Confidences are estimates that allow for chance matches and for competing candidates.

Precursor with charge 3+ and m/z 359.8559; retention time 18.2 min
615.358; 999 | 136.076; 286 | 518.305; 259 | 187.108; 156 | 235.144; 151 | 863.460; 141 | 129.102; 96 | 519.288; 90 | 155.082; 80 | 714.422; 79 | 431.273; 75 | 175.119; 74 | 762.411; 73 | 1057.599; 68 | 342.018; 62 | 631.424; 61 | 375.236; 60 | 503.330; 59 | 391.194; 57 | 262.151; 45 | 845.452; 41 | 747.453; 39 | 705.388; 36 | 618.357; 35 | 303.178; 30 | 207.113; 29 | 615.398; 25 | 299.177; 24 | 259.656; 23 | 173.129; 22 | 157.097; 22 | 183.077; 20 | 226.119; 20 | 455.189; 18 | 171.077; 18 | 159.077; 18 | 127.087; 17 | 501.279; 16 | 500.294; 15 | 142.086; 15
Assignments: 175.119 (y1 +R), 391.194 (y3 +SE), 519.288 (y4 +K), 618.357 (y5 +V), 705.388 (y6 +S), 762.411 (y7 +G), 863.460 (y8 +T), 501.279 (y4-H2O), 845.452 (y8-H2O), 187.108 (a2)
Plausible peptides:
  DVTGSVKSER - secure
Molecular formula: C43H76N14O18
Precursor mass error: -0.3 ppm
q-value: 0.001
Source protein: Vesicle-associated membrane protein 4 (VAMP4, O75379)
Protein positions: 13-22
Organism: Homo sapiens
Precursor neutral mass: 1076.546 Da
Order not shown by the fragments: D1-V2, S8-E9

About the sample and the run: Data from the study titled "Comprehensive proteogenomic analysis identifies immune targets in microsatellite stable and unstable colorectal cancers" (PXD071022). Species: Homo sapiens. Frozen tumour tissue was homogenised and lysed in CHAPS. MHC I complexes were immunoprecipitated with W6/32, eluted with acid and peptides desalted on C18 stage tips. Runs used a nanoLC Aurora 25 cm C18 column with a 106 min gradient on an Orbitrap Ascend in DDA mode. Sample details: material: primary tumor tissue (colon); clinical group: colorectal adenocarcinoma; extract: HLA class I peptides (W6/32 immunoprecipitation). The spectra come from peptides that were not subjected to protease digestion. Run on Orbitrap Ascend.